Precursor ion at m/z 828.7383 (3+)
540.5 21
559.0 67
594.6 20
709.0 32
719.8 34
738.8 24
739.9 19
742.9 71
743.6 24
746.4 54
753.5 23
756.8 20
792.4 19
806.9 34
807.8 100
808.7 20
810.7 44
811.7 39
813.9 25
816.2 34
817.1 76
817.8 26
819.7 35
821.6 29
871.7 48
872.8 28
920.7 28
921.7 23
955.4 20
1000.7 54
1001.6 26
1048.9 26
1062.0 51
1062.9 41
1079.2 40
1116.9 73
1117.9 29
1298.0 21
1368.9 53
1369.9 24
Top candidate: LEEGEALEEPAEAPVVDELTSTR
Confidence: high
Mods: none | Calculated mass: 2483.1915 Da | Bond coverage: 7 of 22 | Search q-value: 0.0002 | Protein match: Uncharacterized protein (SELMODRAFT_443333, D8S0I6) | Residues: 1112-1134 | Measured neutral mass: 2483.193 Da | Residues the ladder does not order: L1-E8, P10-E12, P14-V15, D17-T20, S21-R23
Identified fragments:
807.8  y15²⁺
1116.9  y10
742.9  y14²⁺
559.0  y10²⁺
1000.7  b9
1368.9  b13
1062.0  b20²⁺
871.7  b8
1117.9  y10+i
821.6  y7
920.7  y8
872.8  b8+i
1001.6  b9+i
1369.9  b13+i
540.5  b5-H2O
594.6  y11²⁺

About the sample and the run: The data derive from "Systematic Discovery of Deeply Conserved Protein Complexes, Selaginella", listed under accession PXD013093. Sample organism: Selaginella moellendorffii. Experimental condition: run type: fraction series; material: green tissue; extract: native protein extract, size exclusion chromatography; fraction: SEC fraction 04. Digestion enzyme: trypsin. The experiment used Orbitrap Fusion Lumos as its mass spectrometer. Expect fragment mass errors of up to 0.5 m/z.